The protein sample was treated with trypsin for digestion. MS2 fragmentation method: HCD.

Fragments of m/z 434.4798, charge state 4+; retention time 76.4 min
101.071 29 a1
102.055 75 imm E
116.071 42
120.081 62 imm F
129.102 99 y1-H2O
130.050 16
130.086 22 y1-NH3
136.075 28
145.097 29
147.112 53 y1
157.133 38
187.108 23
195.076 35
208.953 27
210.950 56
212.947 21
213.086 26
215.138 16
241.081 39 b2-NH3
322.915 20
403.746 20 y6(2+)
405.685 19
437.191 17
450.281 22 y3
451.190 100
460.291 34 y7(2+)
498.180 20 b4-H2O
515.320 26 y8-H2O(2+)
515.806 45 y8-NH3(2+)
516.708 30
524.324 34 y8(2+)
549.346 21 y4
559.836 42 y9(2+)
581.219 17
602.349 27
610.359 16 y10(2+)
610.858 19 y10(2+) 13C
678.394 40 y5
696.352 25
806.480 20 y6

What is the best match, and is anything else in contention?
QEEETAQLKEVFRK
Confidence in the match: firm, 99%
Could also be: -

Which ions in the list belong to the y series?
y1, y3, y4, y5, y6, y7, y8, y9 and y10.

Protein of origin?
Rab GTPase-activating protein 1-like, isoform 10 (RABGAP1L, B7ZAP0), residues 79 to 92.

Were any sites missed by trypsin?
2, C-terminal to K9 and R13.